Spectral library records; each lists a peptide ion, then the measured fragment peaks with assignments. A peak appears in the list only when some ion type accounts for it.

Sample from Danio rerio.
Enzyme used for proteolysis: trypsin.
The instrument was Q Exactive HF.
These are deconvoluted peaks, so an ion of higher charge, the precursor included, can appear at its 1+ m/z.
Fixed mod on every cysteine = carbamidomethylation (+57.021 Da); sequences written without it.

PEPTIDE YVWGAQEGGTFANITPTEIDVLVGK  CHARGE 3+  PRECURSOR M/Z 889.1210
187.144: 3 (int(IT-CO))
199.107: 3 (int(TP))
200.140: 3 (int(NI-CO))
204.135: 8 (y2)
215.139: 3 (int(IT))
228.134: 2 (int(NI))
235.145: 10 (a2)
263.139: 7 (b2)
303.203: 5 (y3)
310.139: 2 (int(PTE-H2O))
328.149: 3 (int(PTE))
358.161: 3 (int(EID))
416.288: 8 (y4)
441.233: 4 (int(PTEI))
443.201: 3 (int(WGAQ))
449.217: 2 (b3)
506.240: 5 (b4)
515.357: 5 (y5)
549.280: 2 (a5)
556.261: 9 (int(PTEID))
577.274: 4 (b5)
586.336: 3 (y11^2+)
630.385: 5 (y6)
655.330: 7 (int(PTEIDV))
705.334: 5 (b6)
743.472: 5 (y7)
834.379: 6 (b7)
872.514: 6 (y8)
973.563: 5 (y9)
1031.457: 8 (b10-H2O)
1049.468: 8 (b10)
1070.610: 100 (y10)
1171.660: 36 (y11)
1178.523: 4 (b11-H2O)
1196.533: 4 (b11)
1249.565: 3 (b12-H2O)
1267.578: 5 (b12)
1284.734: 3 (y12)
1363.606: 2 (b13-H2O)
1381.621: 6 (b13)
1398.775: 3 (y13)
Estimated confidence: 99%

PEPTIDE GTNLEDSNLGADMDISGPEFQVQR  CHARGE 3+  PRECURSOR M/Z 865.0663
303.178: 10 (y2)
402.243: 13 (y3)
530.304: 11 (y4)
677.374: 20 (y5)
806.405: 10 (y6)
903.472: 70 (y7)
944.431: 8 (b9)
960.491: 76 (y8)
1047.525: 100 (y9)
1160.586: 12 (y10)
1258.586: 7 (y11-NH3)
1275.631: 14 (y11)
1406.656: 13 (y12)
Estimated confidence: 99%

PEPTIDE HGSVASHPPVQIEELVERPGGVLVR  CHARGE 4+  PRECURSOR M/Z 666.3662
185.165: 2 (int(LV-CO))
195.089: 4 (b2)
197.129: 1 (int(PV))
200.138: 1 (int(VQ-CO))
213.160: 1 (int(LV))
228.134: 1 (int(VQ))
325.187: 1 (int(PVQ))
452.225: 1 (b5)
521.248: 3 (b6-H2O)
539.256: 5 (b6)
549.285: 2 (b11^2+)
648.320: 5 (a7)
658.306: 9 (b7-H2O)
662.381: 3 (y12^2+)
676.316: 17 (b7)
697.434: 2 (y7)
734.857: 1 (b14^2+)
842.476: 3 (y24^3+)
897.014: 2 (y16^2+)
969.493: 1 (b10)
1452.806: 3 (y13)
1565.889: 4 (y14)
1890.087: 25 (y17)
1987.139: 100 (y18)
2525.390: 7 (y24)
2662.433: 33 (prec)
Estimated confidence: 99%

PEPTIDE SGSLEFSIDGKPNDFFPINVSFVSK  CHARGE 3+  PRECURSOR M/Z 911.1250
201.124: 9 (int(SL))
211.144: 5 (int(PI))
212.103: 4 (int(PN))
214.082: 5 (b3-H2O)
215.140: 5 (int(LE-CO))
232.093: 14 (b3)
234.146: 5 (y2)
235.108: 4 (int(FS))
243.134: 8 (int(LE))
301.151: 6 (int(DGK))
325.187: 6 (y6-NH3^2+)
327.130: 5 (int(PND))
327.167: 8 (b4-H2O)
345.178: 4 (b4)
456.209: 9 (b5-H2O)
474.216: 9 (b5)
480.283: 5 (y4)
567.317: 10 (y5)
621.281: 7 (b6)
780.424: 19 (y7)
955.993: 5 (y17^2+)
990.560: 100 (y9)
1056.039: 8 (y19^2+)
1056.532: 12 (y19^2+ 13C)
1120.564: 5 (y20-H2O^2+)
1121.541: 11 (b11)
1129.575: 9 (y20^2+)
1137.631: 11 (y10)
1194.099: 4 (y21^2+)
1284.681: 8 (y11)
1610.817: 54 (y14)
1795.927: 11 (y16)
Estimated confidence: 99%